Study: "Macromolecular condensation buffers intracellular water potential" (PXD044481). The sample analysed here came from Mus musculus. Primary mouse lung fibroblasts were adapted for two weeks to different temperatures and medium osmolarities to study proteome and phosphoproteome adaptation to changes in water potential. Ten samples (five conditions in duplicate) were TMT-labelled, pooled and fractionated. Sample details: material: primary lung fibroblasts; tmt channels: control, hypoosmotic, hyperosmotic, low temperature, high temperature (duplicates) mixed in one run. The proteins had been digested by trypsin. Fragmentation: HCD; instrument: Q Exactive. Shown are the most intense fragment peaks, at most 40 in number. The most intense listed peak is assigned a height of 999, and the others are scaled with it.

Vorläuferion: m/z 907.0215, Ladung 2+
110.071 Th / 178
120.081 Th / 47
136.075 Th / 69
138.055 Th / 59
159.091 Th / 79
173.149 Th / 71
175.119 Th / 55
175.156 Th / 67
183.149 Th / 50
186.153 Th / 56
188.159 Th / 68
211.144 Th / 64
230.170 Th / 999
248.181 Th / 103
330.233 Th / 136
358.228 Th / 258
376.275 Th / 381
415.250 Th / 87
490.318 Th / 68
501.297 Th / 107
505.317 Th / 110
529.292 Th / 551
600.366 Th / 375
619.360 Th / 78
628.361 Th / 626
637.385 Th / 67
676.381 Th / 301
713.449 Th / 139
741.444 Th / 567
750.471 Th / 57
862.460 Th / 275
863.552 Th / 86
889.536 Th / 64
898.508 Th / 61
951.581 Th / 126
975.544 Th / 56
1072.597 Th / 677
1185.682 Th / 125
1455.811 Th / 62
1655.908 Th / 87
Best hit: (tmt)-QGNVLPLWGNEK(tmt) - 99%
Share of listed intensity explained: 84%
Backbone bonds with an ion: 11 of 11
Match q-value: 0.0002
Precursor neutral mass: 1812.028 Da
Fragment annotation: 376.275 = y1 | 505.317 = y2 | 619.360 = y3 | 676.381 = y4 | 862.460 = y5 | 975.544 = y6 | 1072.597 = y7 | 1185.682 = y8 | 1455.811 = y11 | 358.228 = b1 | 415.250 = b2 | 529.292 = b3 | 628.361 = b4 | 741.444 = b5 | 951.581 = b7 | 330.233 = a1 | 501.297 = a3 | 600.366 = a4 | 713.449 = a5 | 898.508 = prec-NH3(2+) | 183.149 = internal-LP-CO | 211.144 = internal-LP | 159.091 = imm W | 230.170 = intact tag